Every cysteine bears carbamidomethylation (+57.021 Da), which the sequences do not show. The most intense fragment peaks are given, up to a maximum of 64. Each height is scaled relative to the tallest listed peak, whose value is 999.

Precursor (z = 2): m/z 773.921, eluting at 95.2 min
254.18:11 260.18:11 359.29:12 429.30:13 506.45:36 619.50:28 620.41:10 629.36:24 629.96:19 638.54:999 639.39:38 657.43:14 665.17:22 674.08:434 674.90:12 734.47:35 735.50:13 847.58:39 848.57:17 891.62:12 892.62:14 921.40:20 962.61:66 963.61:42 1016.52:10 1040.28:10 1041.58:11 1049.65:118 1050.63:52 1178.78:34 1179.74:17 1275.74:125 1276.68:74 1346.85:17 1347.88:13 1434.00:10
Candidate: ISAPESDLDIFVIK
Conf.: 99%
Molecular formula: C71H115N15O23; Intensity explained: 90%; Cleavages seen: 10 of 13; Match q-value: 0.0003; Source protein: Acetate kinase (ackA, Q600F0); Residues: 372-385; Measured neutral mass: 1545.827 Da; Residues the ladder does not order: I1-S2, V12-K14
Fragment assignments: 638.54 = y11++, 674.08 = y12++, 1275.74 = y11+, 1049.65 = y9+, 1276.68 = y11+ 13C, 962.61 = y8+, 1050.63 = y9+ 13C, 963.61 = y8+ 13C, 847.58 = y7+, 506.45 = y4+, 734.47 = y6+, 1178.78 = y10+, 619.50 = y5+, 629.36 = y11-H2O++, 1179.74 = y10+ 13C, 848.57 = y7+ 13C, 735.50 = y6+ 13C, 359.29 = y3+, 254.18 = b3-H2O+, 1041.58 = b10+, 620.41 = y5+ 13C

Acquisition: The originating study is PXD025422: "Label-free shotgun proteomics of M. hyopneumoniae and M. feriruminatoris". The study's record names Mesomycoplasma hyopneumoniae 232 and Mycoplasma feriruminatoris. Washed cell pellets lysed in urea or SDS (FASP) buffer, reduced, alkylated, digested with Lys-C then trypsin, C18 desalted; nanoLC C18 120 min gradient on LTQ-Orbitrap Velos Pro, positive DDA top-20 CID. Proteolytic enzyme: trypsin. How were the spectra acquired? On LTQ Orbitrap Velos, using CID. Fragment masses are of low resolution, good to about 0.5 m/z.